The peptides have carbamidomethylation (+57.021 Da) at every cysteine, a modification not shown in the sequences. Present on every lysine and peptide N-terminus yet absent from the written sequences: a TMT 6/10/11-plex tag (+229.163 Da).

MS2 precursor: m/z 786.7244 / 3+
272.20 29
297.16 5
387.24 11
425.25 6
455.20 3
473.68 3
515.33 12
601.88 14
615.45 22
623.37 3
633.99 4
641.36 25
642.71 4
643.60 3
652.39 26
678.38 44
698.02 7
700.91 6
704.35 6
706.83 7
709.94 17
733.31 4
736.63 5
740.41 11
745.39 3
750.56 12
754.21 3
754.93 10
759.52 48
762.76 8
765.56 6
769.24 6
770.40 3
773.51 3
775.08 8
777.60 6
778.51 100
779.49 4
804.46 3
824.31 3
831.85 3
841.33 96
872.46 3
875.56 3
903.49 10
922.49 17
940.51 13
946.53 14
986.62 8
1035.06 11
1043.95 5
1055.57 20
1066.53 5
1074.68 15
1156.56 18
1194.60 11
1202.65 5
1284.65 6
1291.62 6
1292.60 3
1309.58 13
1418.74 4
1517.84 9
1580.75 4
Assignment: GSQLYPAQQTDVYYQDPR
Reliability: high
Alternatives: none close
Formula: C102[13C]4H157N26[15N]O34
Error: +1.0 ppm
Matched intensity: 76%
Bonds covered: 13 of 17
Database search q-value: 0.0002
Order not fixed by the main ion series: G1-L4, P17-R18
Fragment matches:
778.51 → b5
841.33 → y6 or b13^2
759.52 → b12^2
678.38 → y5
272.20 → y2
652.39 → b10^2
615.45 → b4
1055.57 → y8
1156.56 → y9
709.94 → b11^2
922.49 → b14^2 or y7-H2O
1074.68 → b8
601.88 → b9^2
946.53 → b7
940.51 → y7
515.33 → y4
750.56 → b12-H2O^2 or a5
1035.06 → b16-H2O^2
387.24 → y3
1517.84 → b12
986.62 → b15^2
706.83 → y11^2
698.02 → y11-H2O^2
1284.65 → y10
700.91 → b11-H2O^2
1202.65 → b9
779.49 → b5 M+1
633.99 → y10-H2O^2
1418.74 → b11
1580.75 → y13
642.71 → y10^2
872.46 → y14^2
875.56 → b6

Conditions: The material is from Homo sapiens. Sample details: run type: fraction series; strain: Jurkat; material: cells; health: T-cell acute lymphoblastic leukemia cell line; time: 4 hours; tmt channels: vehicle (DMSO) x3, ALV1 1 µM, ALV2 1 µM; fraction: 9. Protein cleavage by trypsin. The fragmentation method was CID, and the measurements were made on Orbitrap Fusion Lumos. Fragment m/z values are accurate only to about 0.5.